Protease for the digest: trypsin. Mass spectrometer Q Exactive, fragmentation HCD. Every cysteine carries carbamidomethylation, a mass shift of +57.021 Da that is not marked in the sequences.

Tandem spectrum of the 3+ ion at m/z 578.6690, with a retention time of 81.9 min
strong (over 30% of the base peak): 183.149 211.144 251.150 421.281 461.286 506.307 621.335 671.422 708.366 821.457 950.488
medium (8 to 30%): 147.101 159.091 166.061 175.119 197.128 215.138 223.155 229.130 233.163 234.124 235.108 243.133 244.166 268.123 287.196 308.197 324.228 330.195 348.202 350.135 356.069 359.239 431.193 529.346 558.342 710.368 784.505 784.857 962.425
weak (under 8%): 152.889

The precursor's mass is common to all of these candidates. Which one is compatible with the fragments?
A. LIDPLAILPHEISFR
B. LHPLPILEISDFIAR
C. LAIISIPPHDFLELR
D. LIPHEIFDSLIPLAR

B
Count of matched b and y ions: 1 for A, 13 for B, 1 for C and 4 for D.

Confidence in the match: firm
Fragment annotation: [(175.12, "y1"), (359.24, "y3"), (506.31, "y4"), (621.34, "y5"), (708.37, "y6"), (821.46, "y7"), (950.49, "y8"), (251.15, "b2"), (348.20, "b3"), (461.29, "b4"), (558.34, "b5"), (671.42, "b6"), (784.51, "b7"), (229.13, "y2-NH3"), (330.20, "b3-H2O"), (223.16, "a2"), (183.15, "int(PL-CO)"), (211.14, "int(PL)"), (215.14, "int(LE-CO)"), (243.13, "int(LE)"), (308.20, "int(PLP)"), (324.23, "int(LPI)"), (350.14, "int(SDF)"), (421.28, "int(PLPI)")]